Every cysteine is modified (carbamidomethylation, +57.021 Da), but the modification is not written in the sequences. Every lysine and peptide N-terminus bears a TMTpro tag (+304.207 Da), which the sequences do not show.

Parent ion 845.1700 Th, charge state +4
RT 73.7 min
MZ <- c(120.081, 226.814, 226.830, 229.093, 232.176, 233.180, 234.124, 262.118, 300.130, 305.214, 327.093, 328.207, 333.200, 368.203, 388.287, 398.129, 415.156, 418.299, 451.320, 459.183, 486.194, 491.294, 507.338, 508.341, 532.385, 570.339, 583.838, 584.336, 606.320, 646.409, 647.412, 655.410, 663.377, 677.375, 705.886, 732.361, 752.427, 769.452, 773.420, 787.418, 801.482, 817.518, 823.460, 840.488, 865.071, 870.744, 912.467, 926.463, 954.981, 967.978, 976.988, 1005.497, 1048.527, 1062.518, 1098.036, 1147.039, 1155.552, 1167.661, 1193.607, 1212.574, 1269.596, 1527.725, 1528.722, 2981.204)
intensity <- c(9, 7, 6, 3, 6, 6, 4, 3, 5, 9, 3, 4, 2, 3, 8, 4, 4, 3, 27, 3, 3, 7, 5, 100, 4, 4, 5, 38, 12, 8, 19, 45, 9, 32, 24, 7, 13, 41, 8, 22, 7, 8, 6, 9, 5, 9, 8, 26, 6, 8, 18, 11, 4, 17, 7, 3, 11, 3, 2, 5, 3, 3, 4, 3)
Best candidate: WDEKWGYDYTGNADNNANFGK
ID confidence: 99%
PTMs: only the fixed ones | Intensity explained: 74% | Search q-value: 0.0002 | Precursor neutral mass: 3376.651 Da
Peak assignments:
- 120.08: immonium F
- 229.09: int NN
- 234.12: int NF-CO
- 262.12: int NF
- 300.13: int NNA
- 305.21: tag ion
- 328.21: y3²⁺
- 415.16: int NADN
- 451.32: y1
- 491.29: b1
- 508.34: y2
- 584.34: b4²⁺
- 606.32: b2
- 655.41: y3
- 677.38: b5²⁺
- 705.89: b6²⁺
- 752.43: y4-NH3
- 769.45: y4
- 787.42: b7²⁺
- 823.46: y5-NH3
- 840.49: y5
- 926.46: b9²⁺
- 967.98: b10-H2O²⁺
- 976.99: b10²⁺
- 1005.50: b11²⁺
- 1062.52: b12²⁺
- 1098.04: b13²⁺
- 1147.04: b14-NH3²⁺
- 1155.55: b14²⁺
- 1167.66: b4
- 1212.57: b15²⁺
- 1269.60: b16²⁺

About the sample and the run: The protein sample was treated with trypsin for digestion. Spectra were acquired on Orbitrap Fusion Lumos.